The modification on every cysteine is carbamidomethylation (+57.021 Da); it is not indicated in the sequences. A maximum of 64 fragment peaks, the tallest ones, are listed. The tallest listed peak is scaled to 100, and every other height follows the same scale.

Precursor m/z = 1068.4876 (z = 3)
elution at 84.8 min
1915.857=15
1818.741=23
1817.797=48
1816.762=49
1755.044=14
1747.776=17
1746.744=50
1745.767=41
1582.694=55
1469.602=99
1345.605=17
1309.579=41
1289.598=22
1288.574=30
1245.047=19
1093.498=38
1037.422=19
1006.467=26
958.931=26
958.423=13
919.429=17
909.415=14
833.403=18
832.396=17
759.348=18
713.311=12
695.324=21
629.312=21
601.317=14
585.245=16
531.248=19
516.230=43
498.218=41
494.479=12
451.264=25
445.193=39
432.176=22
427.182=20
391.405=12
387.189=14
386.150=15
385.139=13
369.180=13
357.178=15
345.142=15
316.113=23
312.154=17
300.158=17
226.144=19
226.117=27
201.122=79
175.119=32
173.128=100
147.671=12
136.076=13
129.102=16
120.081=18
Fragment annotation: 175.119: y1 +R | 451.264: y3 +YI | 695.324: y5 +ED | 832.396: y6 +H | 919.429: y7 +S | 1006.467: y8 +S | 1093.498: y9 +S | 1309.579: y11 +SE | 1469.602: y12 +C | 1582.694: y13 +I | 1745.767: y14 +Y | 1816.762: y15 +A | 1915.857: y16 +V | 958.423: y16++ | 201.122: b2 +SL | 445.193: b4 +ED | 516.230: b5 +A | 629.312: b6 +L | 1288.574: b12 | 312.154: b3-H2O | 427.182: b4-H2O | 498.218: b5-H2O | 173.128: a2 | 601.317: a6 | 300.158: int DAL | 316.113: int EDA | 345.142: int SQE | 357.178: int QEV | 387.189: int DALS | 432.176: int SSQE | 136.076: immonium Y | 958.931: y16++ isotope
Call: SLEDALSSQEVEVAYICSESSSHEDYIR, 99%
Modifications: only the fixed ones; Formula: C134H207N35O54S; Calculated monoisotopic mass: 3202.4248 Da; Precursor error: +5.0 ppm; Share of listed intensity explained: 68%; Bond coverage: 17 of 27; From protein: Biliverdin reductase A (BLVRA, P53004); Measured neutral mass: 3202.441 Da; Stretches of unproven order: S1-L2, E3-D4, S7-E12, S18-E19, E24-D25, Y26-I27

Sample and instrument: The origin of the sample is Homo sapiens. The sample: material: hemodialysis membrane eluate; clinical group: end stage renal disease; treatment: hemodialysis; extract: chaotropic buffer elution; time: day 9; method: Orbitrap Exploris 480 with FAIMS. Peptides were produced with trypsin as the protease. These are HCD spectra.